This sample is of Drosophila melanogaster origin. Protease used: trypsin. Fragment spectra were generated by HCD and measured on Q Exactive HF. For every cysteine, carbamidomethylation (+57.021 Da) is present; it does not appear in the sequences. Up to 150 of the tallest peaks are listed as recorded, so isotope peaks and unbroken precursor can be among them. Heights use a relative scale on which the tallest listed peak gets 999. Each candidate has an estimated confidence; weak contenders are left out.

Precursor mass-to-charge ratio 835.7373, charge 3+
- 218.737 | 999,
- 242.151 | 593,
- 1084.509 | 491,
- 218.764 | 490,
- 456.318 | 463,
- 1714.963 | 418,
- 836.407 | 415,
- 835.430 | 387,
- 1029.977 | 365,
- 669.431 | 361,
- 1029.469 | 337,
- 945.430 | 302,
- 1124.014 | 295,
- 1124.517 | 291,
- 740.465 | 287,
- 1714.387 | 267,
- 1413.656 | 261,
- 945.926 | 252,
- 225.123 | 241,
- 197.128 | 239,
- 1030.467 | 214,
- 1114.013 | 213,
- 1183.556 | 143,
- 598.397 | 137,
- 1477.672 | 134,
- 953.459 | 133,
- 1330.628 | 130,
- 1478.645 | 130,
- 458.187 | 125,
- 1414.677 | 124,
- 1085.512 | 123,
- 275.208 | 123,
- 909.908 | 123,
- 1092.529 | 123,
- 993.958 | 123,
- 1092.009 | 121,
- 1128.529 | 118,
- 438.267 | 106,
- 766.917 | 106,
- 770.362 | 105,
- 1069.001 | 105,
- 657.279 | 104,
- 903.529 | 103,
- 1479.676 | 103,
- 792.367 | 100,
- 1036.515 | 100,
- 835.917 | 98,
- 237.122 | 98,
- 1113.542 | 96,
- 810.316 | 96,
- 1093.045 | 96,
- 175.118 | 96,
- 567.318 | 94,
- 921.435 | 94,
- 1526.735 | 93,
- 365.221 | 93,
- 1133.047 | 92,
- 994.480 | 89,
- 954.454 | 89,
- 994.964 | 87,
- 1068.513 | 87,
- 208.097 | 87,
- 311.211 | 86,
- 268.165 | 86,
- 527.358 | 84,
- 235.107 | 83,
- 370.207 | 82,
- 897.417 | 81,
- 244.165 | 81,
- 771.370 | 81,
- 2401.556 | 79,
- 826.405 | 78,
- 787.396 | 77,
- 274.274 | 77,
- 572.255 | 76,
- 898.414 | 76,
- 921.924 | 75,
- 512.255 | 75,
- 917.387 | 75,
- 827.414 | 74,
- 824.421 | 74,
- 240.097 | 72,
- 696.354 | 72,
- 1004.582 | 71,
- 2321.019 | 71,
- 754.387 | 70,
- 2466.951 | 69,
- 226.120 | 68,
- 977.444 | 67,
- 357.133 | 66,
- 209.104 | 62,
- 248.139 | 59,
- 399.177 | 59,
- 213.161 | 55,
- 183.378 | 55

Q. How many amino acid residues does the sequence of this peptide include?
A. It has 19 residues.

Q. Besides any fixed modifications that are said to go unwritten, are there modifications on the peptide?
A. Yes, this peptide has oxidation on M9.

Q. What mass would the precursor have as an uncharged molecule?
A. It comes to 2504.190 Da, via (m/z − 1.00728) × 3.

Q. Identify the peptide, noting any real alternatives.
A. {"LQQFFNHIM[Oxidation]FVMEQEEYKK": "99%"}

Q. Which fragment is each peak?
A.
225.123  b2-17
242.151  b2
275.208  y2
370.207  b3
399.177  FNH internal
438.267  y3
567.318  y4
696.354  y5
824.421  y6
921.435  y14^2
953.459  y7
954.454  y7 13C
1068.513  y16^2
1084.509  y8
1085.512  y8 13C
1124.014  y17-17^2
1124.517  y17-17^2 13C
1183.556  y9
1330.628  y10
1477.672  y11

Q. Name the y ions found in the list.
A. y2, y3, y4, y5, y6, y7, y8, y9, y10, y11, y14 and y16.

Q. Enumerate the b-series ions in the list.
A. b2 and b3.

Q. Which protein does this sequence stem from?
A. Myosin heavy chain, muscle (Mhc, P05661), residues 484 to 502; number of other genes with the same peptide: 2.

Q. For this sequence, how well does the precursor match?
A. The m/z should be 835.7362 in theory, so the error is +1.3 ppm.